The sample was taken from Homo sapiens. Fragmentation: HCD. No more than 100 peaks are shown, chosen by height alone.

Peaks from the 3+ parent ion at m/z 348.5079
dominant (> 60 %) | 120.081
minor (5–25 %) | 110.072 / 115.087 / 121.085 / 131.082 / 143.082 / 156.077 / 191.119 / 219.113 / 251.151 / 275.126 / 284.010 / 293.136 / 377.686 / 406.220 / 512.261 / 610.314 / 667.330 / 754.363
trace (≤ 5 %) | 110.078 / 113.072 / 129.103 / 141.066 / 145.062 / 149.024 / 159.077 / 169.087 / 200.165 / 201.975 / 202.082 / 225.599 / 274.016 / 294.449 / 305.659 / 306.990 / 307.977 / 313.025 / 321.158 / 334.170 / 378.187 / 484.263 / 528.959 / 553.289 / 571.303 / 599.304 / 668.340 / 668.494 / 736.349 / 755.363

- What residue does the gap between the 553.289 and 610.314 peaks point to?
  A difference of 57.025 is observed; it matches glycine (G), residue mass 57.021.

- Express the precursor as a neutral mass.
  In daltons, 1042.502, from (m/z − 1.00728) × 3.

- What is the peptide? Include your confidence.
  FAASGGFLHH (0.99)

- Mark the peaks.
  110.072: imm(H), 115.087: int(AA-CO), 120.081: imm(F), 121.085: imm(F) M+1, 131.082: int(AS-CO), 141.066: int(AS-H2O), 143.082: int(AA), 145.062: int(SG), 156.077: y1, 159.077: int(AS), 191.119: a2, 202.082: int(SGG), 219.113: b2, 251.151: int(LH), 275.126: y2-H2O, 293.136: y2, 305.659: y5++, 334.170: y6++, 377.686: y7++, 378.187: y7++ M+1, 406.220: y3, 553.289: y4, 610.314: y5, 667.330: y6, 668.340: y6 M+1, 736.349: y7-H2O, 754.363: y7, 755.363: y7 M+1

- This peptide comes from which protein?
  Polymerase delta-interacting protein 3 (POLDIP3, Q9BY77), residues 201 to 210.